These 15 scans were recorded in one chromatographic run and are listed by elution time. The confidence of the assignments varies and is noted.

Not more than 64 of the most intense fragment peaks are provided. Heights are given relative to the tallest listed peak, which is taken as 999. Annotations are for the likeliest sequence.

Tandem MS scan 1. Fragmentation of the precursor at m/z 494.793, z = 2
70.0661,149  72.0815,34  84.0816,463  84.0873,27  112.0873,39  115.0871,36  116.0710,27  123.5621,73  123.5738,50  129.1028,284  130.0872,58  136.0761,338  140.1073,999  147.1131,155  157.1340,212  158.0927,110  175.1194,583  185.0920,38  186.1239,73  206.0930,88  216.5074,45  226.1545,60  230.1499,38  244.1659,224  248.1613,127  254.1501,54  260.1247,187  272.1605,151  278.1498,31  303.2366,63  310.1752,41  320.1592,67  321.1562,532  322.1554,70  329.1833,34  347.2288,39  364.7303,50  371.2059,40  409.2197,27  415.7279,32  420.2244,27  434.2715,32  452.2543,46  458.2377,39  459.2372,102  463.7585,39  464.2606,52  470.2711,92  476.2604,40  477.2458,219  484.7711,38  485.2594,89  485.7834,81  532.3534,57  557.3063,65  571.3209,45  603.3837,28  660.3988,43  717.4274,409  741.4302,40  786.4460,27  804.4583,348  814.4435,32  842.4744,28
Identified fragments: 147.11 is y1 +K, 248.16 is y2 +T, 347.23 is y3 +V, 603.38 is y6 +AGK, 660.40 is y7 +G, 717.43 is y8 +G, 804.46 is y9 +S, 272.16 is b2 +K(prop)S, 329.18 is b3 +G, 741.43 is b8, 842.47 is b9 +T, 129.10 is y1-H2O, 130.09 is y1-NH3, 230.15 is y2-H2O, 786.45 is y9-H2O, 254.15 is b2-H2O, 157.13 is a1, 244.17 is a2, 485.78 is p-H2O^2, 72.08 is immonium V, 84.08 is immonium K-NH3
Shortlist:
  K(prop)SGGAGKVTK 90%

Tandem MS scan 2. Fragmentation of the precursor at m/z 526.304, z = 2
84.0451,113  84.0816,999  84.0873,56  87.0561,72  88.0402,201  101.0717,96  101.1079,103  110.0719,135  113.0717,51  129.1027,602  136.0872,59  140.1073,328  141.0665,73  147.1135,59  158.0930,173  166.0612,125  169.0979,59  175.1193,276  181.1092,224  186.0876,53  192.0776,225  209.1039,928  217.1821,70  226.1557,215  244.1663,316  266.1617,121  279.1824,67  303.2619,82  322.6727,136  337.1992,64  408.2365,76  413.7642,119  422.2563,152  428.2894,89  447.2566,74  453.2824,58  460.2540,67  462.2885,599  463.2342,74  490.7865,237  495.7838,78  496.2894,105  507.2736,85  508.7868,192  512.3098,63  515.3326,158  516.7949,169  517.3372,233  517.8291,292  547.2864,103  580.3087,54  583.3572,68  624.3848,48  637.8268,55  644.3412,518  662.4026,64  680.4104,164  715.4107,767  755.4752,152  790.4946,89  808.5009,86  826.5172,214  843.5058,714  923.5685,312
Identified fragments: 175.12 is y1 +R, 515.33 is y4 +GK(prop)V, 715.41 is y6 +AE, 843.51 is y7 +K, 422.26 is y7^2, 490.79 is y8^2 +H, 209.10 is b2 +AH, 337.20 is b3 +K, 408.24 is b4 +A, 158.09 is y1-NH3, 181.11 is a2, 84.05 is immonium E-H2O, 84.08 is immonium K-NH3, 101.11 is immonium K, 110.07 is immonium H
Shortlist:
  AHKAEGK(prop)VR 85%

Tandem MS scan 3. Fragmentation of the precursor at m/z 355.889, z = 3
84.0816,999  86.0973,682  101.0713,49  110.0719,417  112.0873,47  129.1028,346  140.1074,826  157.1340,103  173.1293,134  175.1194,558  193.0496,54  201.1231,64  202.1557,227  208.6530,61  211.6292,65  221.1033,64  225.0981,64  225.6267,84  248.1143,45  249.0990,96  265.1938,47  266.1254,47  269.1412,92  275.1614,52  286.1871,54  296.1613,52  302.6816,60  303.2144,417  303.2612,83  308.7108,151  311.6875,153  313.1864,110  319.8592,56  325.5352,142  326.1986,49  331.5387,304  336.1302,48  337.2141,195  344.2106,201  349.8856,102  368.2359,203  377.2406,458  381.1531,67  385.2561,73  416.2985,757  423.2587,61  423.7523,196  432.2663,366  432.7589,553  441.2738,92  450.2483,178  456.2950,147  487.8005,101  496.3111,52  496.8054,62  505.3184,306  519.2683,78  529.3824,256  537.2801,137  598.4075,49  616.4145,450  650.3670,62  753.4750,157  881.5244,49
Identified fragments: 175.12 is y1 +R, 303.21 is y2 +K, 416.30 is y3 +L, 208.65 is y3^2, 529.38 is y4 +L, 265.19 is y4^2, 616.41 is y5 +S, 308.71 is y5^2, 753.48 is y6 +H, 377.24 is y6^2, 881.52 is y7 +Q, 441.27 is y7^2, 313.19 is b2 +K(prop)Q, 450.25 is b3 +H, 225.63 is b3^2, 537.28 is b4 +S, 269.14 is b4^2, 650.37 is b5 +L, 286.19 is y2-NH3, 598.41 is y5-H2O, 368.24 is y6-H2O^2, 432.27 is y7-H2O^2, 432.76 is y7-NH3^2, 296.16 is b2-NH3, 519.27 is b4-H2O, 157.13 is a1, 349.89 is p-H2O^3, 173.13 is int. SL-CO, 201.12 is int. SL, 225.10 is int. HS, 266.13 is int. QH, 84.08 is immonium K-NH3, 86.10 is immonium L/I, 101.07 is immonium Q, 110.07 is immonium H, 112.09 is immonium R-NH3
Shortlist:
  K(prop)QHSLLKR 60%
  (prop)-KQHSLLKR 25%
These differ only in where the modification sits.

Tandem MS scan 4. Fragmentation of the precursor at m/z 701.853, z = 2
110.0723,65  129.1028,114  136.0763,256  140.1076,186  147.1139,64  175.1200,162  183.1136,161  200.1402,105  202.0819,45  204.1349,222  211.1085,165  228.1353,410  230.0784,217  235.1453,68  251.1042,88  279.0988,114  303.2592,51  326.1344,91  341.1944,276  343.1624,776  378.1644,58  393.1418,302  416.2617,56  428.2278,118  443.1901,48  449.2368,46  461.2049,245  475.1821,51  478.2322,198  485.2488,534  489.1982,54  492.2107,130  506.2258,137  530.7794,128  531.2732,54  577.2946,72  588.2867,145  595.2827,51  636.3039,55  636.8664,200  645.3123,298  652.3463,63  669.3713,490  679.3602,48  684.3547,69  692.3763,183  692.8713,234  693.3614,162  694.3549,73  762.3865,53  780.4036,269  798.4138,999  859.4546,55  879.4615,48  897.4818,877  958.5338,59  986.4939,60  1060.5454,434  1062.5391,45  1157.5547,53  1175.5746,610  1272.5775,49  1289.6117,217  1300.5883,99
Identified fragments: 147.11 is y1 +K, 204.13 is y2 +G, 341.19 is y3 +H, 428.23 is y4 +S, 485.25 is y5 +G, 669.37 is y6 +K(prop), 798.41 is y7 +E, 897.48 is y8 +V, 1060.55 is y9 +Y, 530.78 is y9^2, 1175.57 is y10 +D, 588.29 is y10^2, 1289.61 is y11 +N, 645.31 is y11^2, 228.14 is b2 +IN, 343.16 is b3 +D, 506.23 is b4 +Y, 129.10 is y1-H2O, 652.35 is y6-NH3, 780.40 is y7-H2O, 1157.55 is y10-H2O, 636.30 is y11-H2O^2, 211.11 is b2-NH3, 326.13 is b3-NH3, 489.20 is b4-NH3, 200.14 is a2, 478.23 is a4, 202.08 is int. ND-CO, 230.08 is int. ND, 251.10 is int. DY-CO, 279.10 is int. DY, 378.16 is int. DYV, 393.14 is int. NDY, 492.21 is int. NDYV, 110.07 is immonium H, 136.08 is immonium Y
Shortlist:
  INDYVEK(prop)GSHGK 90%

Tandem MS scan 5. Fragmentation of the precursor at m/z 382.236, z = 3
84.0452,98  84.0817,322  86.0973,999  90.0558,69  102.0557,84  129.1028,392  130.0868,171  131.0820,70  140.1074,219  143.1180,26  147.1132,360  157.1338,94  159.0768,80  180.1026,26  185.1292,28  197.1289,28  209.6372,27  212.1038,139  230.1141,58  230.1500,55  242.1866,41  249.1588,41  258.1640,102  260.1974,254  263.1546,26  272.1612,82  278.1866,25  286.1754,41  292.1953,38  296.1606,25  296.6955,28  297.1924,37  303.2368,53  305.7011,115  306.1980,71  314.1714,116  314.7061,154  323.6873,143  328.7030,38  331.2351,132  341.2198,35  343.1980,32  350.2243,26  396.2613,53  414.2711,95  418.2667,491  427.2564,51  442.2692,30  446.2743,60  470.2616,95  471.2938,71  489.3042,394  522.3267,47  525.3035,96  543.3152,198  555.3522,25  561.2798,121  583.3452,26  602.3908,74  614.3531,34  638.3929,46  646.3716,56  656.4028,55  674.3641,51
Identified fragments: 147.11 is y1 +K, 260.20 is y2 +L, 331.24 is y3 +A, 418.27 is y4 +S, 209.64 is y4^2, 489.30 is y5 +A, 602.39 is y6 +L, 522.33 is y9^2 +KK(prop)E, 230.15 is b2 +TK, 414.27 is b3 +K(prop), 543.32 is b4 +E, 272.16 is b4^2, 656.40 is b5 +L, 328.70 is b5^2, 129.10 is y1-H2O, 130.09 is y1-NH3, 242.19 is y2-H2O, 471.29 is y5-H2O, 396.26 is b3-H2O, 525.30 is b4-H2O, 263.15 is b4-H2O^2, 638.39 is b5-H2O, 131.08 is int. AS-CO, 157.13 is int. LA-CO, 159.08 is int. AS, 185.13 is int. LA, 212.10 is int. ASA-H2O, 230.11 is int. ASA, 286.18 is int. K(prop)E-CO, 296.16 is int. K(prop)E-H2O, 314.17 is int. K(prop)E, 343.20 is int. LASA, 427.26 is int. K(prop)EL, 442.27 is int. KK(prop)E, 555.35 is int. KK(prop)EL, 84.05 is immonium E-H2O, 84.08 is immonium K-NH3, 86.10 is immonium L/I, 102.06 is immonium E
Shortlist:
  TKK(prop)ELASALK 80%
  TK(prop)KELASALK 5%
These differ only in where the modification sits.

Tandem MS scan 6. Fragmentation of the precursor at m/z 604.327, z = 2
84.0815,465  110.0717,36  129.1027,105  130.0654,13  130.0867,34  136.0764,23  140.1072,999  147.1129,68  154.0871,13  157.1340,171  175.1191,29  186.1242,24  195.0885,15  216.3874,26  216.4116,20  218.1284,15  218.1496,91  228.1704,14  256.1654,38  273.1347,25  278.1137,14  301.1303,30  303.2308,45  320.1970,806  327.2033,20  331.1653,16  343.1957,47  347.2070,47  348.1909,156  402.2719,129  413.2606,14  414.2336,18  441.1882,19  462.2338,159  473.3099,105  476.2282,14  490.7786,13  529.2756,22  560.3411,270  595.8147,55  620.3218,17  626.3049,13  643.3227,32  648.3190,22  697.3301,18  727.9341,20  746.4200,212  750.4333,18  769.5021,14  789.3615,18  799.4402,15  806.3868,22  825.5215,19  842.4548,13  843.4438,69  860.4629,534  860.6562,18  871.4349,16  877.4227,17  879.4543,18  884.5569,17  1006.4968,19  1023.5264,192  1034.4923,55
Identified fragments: 147.11 is y1 +K, 218.15 is y2 +A, 402.27 is y3 +K(prop), 473.31 is y4 +A, 560.34 is y5 +S, 746.42 is y6 +W, 860.46 is y7 +N, 1023.53 is y8 +Y, 348.19 is b2 +K(prop)Y, 462.23 is b3 +N, 648.32 is b4 +W, 806.39 is b6 +SA, 129.10 is y1-H2O, 130.09 is y1-NH3, 842.45 is y7-H2O, 843.44 is y7-NH3, 1006.50 is y8-NH3, 331.17 is b2-NH3, 789.36 is b6-NH3, 157.13 is a1, 320.20 is a2, 620.32 is a4, 595.81 is p-NH3^2, 228.17 is int. AK(prop)-CO, 256.17 is int. AK(prop), 273.13 is int. NW-CO, 278.11 is int. YN, 301.13 is int. NW, 327.20 is int. AK(prop)A, 343.20 is int. SAK(prop), 414.23 is int. SAK(prop)A, 529.28 is int. WSAK(prop), 84.08 is immonium K-NH3, 136.08 is immonium Y
Shortlist:
  K(prop)YNWSAK(prop)AK 90%

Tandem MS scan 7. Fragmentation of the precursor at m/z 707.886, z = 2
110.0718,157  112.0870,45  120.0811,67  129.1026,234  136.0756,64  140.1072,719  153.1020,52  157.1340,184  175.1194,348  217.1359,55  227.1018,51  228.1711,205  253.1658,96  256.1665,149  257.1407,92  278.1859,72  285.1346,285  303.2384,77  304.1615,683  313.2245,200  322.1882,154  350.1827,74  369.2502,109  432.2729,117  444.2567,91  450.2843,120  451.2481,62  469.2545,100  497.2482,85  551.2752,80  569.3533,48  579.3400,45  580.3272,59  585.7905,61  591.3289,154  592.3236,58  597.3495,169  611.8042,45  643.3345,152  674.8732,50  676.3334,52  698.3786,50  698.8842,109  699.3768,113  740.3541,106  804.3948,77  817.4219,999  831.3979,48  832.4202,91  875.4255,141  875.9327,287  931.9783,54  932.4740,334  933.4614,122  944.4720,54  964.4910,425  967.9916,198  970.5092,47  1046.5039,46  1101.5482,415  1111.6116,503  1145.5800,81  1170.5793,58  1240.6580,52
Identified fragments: 175.12 is y1 +R, 444.26 is y4 +PAT, 591.33 is y5 +F, 817.42 is y7 +PE, 964.49 is y8 +F, 1101.55 is y9 +H, 551.28 is y9^2, 643.33 is y10^2 +K(prop), 313.22 is b2 +KK(prop), 450.28 is b3 +H, 597.35 is b4 +F, 970.51 is b7 +PEF, 432.27 is b3-H2O, 579.34 is b4-H2O, 580.33 is b4-NH3, 569.35 is a4, 698.38 is p-H2O^2, 698.88 is p-NH3^2, 469.25 is int. K(prop)HF, 110.07 is immonium H, 112.09 is immonium R-NH3, 120.08 is immonium F
Shortlist:
  KK(prop)HFPEFPATR picked at isotope +1 75%

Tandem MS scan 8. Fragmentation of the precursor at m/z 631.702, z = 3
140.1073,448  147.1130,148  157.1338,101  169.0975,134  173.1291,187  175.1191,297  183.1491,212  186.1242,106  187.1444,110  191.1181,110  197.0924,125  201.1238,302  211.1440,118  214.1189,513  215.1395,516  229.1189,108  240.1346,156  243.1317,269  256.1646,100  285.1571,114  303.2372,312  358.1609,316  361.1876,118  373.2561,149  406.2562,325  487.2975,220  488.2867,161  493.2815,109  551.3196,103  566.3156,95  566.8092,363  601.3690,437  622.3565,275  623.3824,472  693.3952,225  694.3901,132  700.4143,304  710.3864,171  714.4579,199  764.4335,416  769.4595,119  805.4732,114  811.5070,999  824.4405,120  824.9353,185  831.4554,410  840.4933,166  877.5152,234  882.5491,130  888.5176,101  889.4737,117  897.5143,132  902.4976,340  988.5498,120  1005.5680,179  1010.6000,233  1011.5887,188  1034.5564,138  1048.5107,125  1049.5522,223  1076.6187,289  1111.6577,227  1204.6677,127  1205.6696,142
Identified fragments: 175.12 is y1 +R, 373.26 is y3 +VV, 488.29 is y4 +D, 601.37 is y5 +I, 714.46 is y6 +I, 811.51 is y7 +P, 406.26 is y7^2, 882.55 is y8 +A, 1010.60 is y10 +GA, 1111.66 is y11 +T, 769.46 is y14^2 +KNK(prop), 840.49 is y16^2 +AA, 897.51 is y17^2 +N, 214.12 is b2 +VN, 285.16 is b3 +A, 888.52 is y17-H2O^2, 197.09 is b2-NH3, 764.43 is b7-H2O, 186.12 is a2, 240.13 is int. AAP
Shortlist:
  VNAAKNK(prop)TGAAPIIDVVR 45%
  VNAAK(prop)NKTGAAPIIDVVR 40%
These differ only in where the modification sits.

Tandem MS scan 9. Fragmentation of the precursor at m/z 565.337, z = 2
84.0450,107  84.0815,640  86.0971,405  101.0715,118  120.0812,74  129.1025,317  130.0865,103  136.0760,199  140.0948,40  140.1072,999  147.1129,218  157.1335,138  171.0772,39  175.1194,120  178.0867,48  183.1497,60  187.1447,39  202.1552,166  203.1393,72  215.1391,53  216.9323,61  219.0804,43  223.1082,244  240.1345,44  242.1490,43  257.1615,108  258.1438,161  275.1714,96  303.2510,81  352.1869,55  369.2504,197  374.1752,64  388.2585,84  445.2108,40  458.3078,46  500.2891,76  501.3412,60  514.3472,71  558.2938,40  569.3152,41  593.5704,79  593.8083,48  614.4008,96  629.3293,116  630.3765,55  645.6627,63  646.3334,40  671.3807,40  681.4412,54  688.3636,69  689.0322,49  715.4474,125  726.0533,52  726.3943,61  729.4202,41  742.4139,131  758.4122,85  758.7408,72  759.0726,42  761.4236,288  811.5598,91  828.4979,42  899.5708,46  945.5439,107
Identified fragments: 147.11 is y1 +K, 275.17 is y2 +Q, 388.26 is y3 +L, 501.34 is y4 +L, 630.38 is y5 +E, 761.42 is y6 +M, 945.54 is y7 +K(prop), 369.25 is b2 +K(prop)K(prop), 500.29 is b3 +M, 629.33 is b4 +E, 742.41 is b5 +L, 129.10 is y1-H2O, 130.09 is y1-NH3, 257.16 is y2-H2O, 258.14 is y2-NH3, 157.13 is a1, 374.18 is int. MEL, 445.21 is int. K(prop)ME, 558.29 is int. K(prop)MEL, 84.05 is immonium E-H2O, 84.08 is immonium K-NH3, 86.10 is immonium L/I, 101.07 is immonium Q
Shortlist:
  K(prop)K(prop)MELLQK 85%

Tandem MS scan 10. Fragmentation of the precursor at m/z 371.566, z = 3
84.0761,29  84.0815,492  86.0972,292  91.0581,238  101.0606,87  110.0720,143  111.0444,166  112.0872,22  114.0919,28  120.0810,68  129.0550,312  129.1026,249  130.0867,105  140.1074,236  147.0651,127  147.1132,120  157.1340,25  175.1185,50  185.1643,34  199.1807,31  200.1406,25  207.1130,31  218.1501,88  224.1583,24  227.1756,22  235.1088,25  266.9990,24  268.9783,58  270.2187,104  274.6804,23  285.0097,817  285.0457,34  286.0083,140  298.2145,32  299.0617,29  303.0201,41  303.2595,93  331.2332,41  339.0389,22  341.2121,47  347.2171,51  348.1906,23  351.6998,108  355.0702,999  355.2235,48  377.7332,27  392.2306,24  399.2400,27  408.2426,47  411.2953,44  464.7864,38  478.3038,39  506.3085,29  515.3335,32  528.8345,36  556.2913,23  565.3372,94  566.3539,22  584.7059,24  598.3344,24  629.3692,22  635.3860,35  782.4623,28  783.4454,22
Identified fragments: 147.11 is y1 +K, 218.15 is y2 +A, 331.23 is y3 +L, 478.30 is y4 +F, 565.34 is y5 +S, 351.70 is y6^2 +H, 408.24 is y7^2 +L, 464.79 is y8^2 +L, 298.21 is b2 +K(prop)L, 411.30 is b3 +L, 274.68 is b4^2 +H, 635.39 is b5 +S, 782.46 is b6 +F, 129.10 is y1-H2O, 130.09 is y1-NH3, 200.14 is y2-H2O, 399.24 is y7-H2O^2, 157.13 is a1, 270.22 is a2, 348.19 is int. SFL, 84.08 is immonium K-NH3, 86.10 is immonium L/I, 110.07 is immonium H, 120.08 is immonium F
Shortlist:
  K(prop)LLHSFLAK 90%

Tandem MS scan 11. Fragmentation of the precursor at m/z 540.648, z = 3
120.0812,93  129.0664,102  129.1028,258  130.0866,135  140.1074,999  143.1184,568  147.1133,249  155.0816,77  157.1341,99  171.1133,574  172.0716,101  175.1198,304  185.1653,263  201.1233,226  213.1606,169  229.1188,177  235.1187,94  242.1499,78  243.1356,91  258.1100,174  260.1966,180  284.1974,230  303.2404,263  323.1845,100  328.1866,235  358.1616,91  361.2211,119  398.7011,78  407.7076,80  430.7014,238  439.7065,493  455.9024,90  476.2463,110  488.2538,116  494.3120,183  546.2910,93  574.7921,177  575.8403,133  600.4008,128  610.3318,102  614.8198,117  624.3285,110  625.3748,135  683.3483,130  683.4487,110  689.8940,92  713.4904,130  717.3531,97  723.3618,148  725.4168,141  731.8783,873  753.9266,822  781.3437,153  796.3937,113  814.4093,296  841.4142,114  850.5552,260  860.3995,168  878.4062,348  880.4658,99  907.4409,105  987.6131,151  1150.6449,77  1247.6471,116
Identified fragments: 147.11 is y1 +K, 260.20 is y2 +I, 600.40 is y5 +K(prop)GV, 713.49 is y6 +L, 850.56 is y7 +H, 987.61 is y8 +H, 494.31 is y8^2, 575.84 is y9^2 +Y, 625.37 is y10^2 +V, 689.89 is y11^2 +E, 725.42 is y12^2 +A, 753.93 is y13^2 +G, 171.11 is b2 +IG, 242.15 is b3 +A, 907.44 is b8, 129.10 is y1-H2O, 130.09 is y1-NH3, 143.12 is a2, 258.11 is int. GAE
Shortlist:
  IGAEVYHHLK(prop)GVIK 85%

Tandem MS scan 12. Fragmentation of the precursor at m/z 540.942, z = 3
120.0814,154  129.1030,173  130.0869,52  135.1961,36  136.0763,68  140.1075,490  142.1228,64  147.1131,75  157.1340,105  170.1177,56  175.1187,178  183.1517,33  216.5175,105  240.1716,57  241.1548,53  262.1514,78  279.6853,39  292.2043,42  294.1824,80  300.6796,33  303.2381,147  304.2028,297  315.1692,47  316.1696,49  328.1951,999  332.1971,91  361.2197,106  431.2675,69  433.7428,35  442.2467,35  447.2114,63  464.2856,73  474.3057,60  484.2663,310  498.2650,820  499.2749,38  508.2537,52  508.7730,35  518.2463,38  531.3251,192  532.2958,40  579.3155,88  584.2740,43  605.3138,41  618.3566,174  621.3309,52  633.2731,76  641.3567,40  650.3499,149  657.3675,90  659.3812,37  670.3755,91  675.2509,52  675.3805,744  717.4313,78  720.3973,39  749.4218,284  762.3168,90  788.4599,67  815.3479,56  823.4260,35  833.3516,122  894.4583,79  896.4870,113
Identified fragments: 175.12 is y1 +R, 262.15 is y2 +S, 361.22 is y3 +V, 474.31 is y4 +L, 531.33 is y5 +G, 618.36 is y6 +S, 675.38 is y7 +G, 788.46 is y8 +L, 316.17 is b2 +K(prop)M, 447.21 is b3 +M, 518.25 is b4 +A, 633.27 is b5 +D, 762.32 is b6 +E, 833.35 is b7 +A, 300.68 is y6-H2O^2, 657.37 is y7-H2O, 815.35 is b7-H2O, 157.13 is a1, 315.17 is int. LGSG
Shortlist:
  K(prop)MMADEALGSGLVSR 80%

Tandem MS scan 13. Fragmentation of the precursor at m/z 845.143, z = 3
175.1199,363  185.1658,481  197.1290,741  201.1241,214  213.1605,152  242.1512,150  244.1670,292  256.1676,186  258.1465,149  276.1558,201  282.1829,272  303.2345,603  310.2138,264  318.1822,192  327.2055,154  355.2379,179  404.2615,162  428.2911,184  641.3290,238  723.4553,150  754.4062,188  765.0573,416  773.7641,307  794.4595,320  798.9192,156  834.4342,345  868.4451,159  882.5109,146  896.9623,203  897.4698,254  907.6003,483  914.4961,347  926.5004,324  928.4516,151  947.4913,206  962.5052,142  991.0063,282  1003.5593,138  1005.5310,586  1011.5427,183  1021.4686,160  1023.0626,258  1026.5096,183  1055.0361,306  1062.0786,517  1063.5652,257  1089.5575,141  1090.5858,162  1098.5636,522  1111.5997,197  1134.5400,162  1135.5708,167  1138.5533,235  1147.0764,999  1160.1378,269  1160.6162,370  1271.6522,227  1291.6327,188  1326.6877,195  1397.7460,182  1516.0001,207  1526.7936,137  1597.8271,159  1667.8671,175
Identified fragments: 276.16 is y2 +EK, 641.33 is y5 +HLD, 754.41 is y6 +I, 882.51 is y7 +K, 1011.54 is y8 +E, 1326.69 is y11 +SDL, 1397.75 is y12 +A, 798.92 is y14^2 +AQ, 1667.87 is y15 +A, 834.43 is y15^2, 926.50 is y16^2 +K(prop), 1005.53 is y18^2 +SA, 1062.08 is y19^2 +L, 1111.60 is y20^2 +V, 1160.14 is y21^2 +P, 773.76 is y21^3, 213.16 is b2 +LV, 310.21 is b3 +P, 258.15 is y2-H2O, 185.17 is a2, 327.21 is int. AK(prop)A
Shortlist:
  LVPVLSAK(prop)AAQASDLEKIHLDEK picked at isotope +2 90%

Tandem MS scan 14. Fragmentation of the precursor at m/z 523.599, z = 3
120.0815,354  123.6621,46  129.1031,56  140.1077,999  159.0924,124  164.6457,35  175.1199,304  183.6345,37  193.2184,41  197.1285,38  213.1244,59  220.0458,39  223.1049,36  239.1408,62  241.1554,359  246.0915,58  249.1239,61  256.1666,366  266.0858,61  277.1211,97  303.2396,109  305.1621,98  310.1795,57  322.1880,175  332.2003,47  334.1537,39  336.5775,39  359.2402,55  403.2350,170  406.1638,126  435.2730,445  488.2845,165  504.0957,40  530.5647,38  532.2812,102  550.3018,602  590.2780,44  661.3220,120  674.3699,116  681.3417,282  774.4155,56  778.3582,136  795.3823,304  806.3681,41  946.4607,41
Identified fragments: 175.12 is y1 +R, 322.19 is y2 +F, 435.27 is y3 +L, 550.30 is y4 +D, 681.34 is y5 +M, 795.38 is y6 +N, 256.17 is b2 +AK(prop), 403.24 is b3 +F, 532.28 is b4 +E, 661.32 is b5 +E, 305.16 is y2-NH3, 778.36 is y6-NH3, 239.14 is b2-NH3, 246.09 is int. NM, 249.12 is int. FE-CO, 277.12 is int. FE, 332.20 is int. K(prop)F, 406.16 is int. FEE, 120.08 is immonium F
Shortlist:
  AK(prop)FEELNMDLFR 90%

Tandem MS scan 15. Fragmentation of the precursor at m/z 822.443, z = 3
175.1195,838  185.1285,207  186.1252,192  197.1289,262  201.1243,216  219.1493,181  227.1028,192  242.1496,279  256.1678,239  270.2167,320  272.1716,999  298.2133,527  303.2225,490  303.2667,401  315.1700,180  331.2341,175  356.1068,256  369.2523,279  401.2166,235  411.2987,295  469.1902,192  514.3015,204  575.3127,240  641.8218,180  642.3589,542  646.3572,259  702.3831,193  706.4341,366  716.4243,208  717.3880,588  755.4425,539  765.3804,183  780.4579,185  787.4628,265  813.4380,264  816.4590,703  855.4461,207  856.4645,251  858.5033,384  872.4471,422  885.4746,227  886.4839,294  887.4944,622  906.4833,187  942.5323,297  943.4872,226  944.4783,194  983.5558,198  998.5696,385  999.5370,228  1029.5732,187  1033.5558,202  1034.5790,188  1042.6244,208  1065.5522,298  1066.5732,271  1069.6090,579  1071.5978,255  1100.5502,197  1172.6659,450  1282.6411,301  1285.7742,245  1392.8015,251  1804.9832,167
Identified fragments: 175.12 is y1 +R, 272.17 is y2 +P, 401.22 is y3 +E, 514.30 is y4 +I, 642.36 is y5 +Q, 755.44 is y6 +L, 1069.61 is y9 +SNL, 185.13 is b2 +AL, 369.25 is b3 +K(prop), 1282.64 is b11, 641.82 is b11^2, 855.45 is b15^2, 315.17 is b5-H2O^2
Shortlist:
  ALK(prop)DYKSSFADISNLLQIEPR picked at isotope +1 75%
  ALKDYK(prop)SSFADISNLLQIEPR picked at isotope +1 15%
These differ only in where the modification sits.

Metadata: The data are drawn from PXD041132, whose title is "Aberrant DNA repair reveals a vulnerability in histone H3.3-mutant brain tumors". Sample: Homo sapiens. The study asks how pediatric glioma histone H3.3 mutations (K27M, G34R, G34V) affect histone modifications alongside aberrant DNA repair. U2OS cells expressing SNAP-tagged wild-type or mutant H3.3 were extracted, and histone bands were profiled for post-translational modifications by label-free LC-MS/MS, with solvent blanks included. Experimental condition: strain: U2OS; material: cells (histone gel bands from total extract). Digestion enzyme: trypsin. Spectra were acquired by HCD fragmentation; the instrument was Q Exactive HF.